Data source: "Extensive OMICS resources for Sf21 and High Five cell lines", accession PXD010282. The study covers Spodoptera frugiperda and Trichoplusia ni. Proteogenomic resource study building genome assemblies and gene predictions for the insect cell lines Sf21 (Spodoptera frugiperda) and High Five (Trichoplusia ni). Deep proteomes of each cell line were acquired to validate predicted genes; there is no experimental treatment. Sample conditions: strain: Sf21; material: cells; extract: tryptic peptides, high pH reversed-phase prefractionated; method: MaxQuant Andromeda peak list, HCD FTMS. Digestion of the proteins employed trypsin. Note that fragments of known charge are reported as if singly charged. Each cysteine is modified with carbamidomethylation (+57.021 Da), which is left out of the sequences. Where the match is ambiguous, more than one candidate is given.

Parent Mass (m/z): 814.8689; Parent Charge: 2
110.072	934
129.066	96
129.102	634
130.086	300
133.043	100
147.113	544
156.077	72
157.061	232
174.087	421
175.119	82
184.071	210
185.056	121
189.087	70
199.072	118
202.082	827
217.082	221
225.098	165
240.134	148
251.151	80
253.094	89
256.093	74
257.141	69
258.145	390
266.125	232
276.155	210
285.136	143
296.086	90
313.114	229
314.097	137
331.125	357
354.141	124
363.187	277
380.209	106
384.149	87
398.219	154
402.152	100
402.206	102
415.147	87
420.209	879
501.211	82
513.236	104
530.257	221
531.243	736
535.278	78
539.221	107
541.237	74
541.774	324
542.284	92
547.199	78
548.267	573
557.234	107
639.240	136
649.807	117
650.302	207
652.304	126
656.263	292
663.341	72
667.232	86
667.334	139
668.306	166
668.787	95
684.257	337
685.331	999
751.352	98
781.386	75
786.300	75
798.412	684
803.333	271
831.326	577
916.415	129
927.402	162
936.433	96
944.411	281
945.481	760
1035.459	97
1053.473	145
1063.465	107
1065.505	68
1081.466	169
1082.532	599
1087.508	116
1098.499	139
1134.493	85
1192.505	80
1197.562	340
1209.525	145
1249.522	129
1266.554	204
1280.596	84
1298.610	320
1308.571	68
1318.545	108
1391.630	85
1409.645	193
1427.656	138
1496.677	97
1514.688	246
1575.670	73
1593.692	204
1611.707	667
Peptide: NSETDHFLHQGSEK (confidence 0.99)
Mods: none; Error: +0.4 ppm; Share of listed intensity explained: 80%; Bond coverage: 13 of 13; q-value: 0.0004
Marked peaks: 147.11 (y1); 276.16 (y2); 363.19 (y3); 420.21 (y4); 548.27 (y5); 685.33 (y6); 798.41 (y7); 945.48 (y8); 1082.53 (y9); 541.77 (y9(2+)); 1197.56 (y10); 1298.61 (y11); 649.81 (y11(2+)); 1427.66 (y12); 1514.69 (y13); 202.08 (b2); 331.13 (b3); 547.20 (b5); 684.26 (b6); 831.33 (b7); 944.41 (b8); 1081.47 (b9); 541.24 (b9(2+)); 1209.53 (b10); 1266.55 (b11); 129.10 (y1-H2O); 130.09 (y1-NH3); 258.15 (y2-H2O); 530.26 (y5-H2O); 531.24 (y5-NH3); 668.31 (y6-NH3); 781.39 (y7-NH3); 1065.51 (y9-NH3); 1280.60 (y11-H2O); 1409.65 (y12-H2O); 1496.68 (y13-H2O); 184.07 (b2-H2O); 185.06 (b2-NH3); 313.11 (b3-H2O); 314.10 (b3-NH3); 415.15 (b4-NH3); 667.23 (b6-NH3); 1063.47 (b9-H2O); 1192.51 (b10-NH3); 1249.52 (b11-NH3); 668.79 (b12-NH3(2+)); 174.09 (a2); 656.26 (a6); 803.33 (a7); 916.42 (a8); 1053.47 (a9); 189.09 (int SE-CO); 199.07 (int SE-H2O); 217.08 (int SE); 225.10 (int DH-CO); 251.15 (int LH); 253.09 (int DH); 257.14 (int HF-CO); 266.13 (int HQ); 285.14 (int HF); 354.14 (int TDH); 398.22 (int HFL); 501.21 (int TDHF); 535.28 (int HFLH); 110.07 (Imm-H)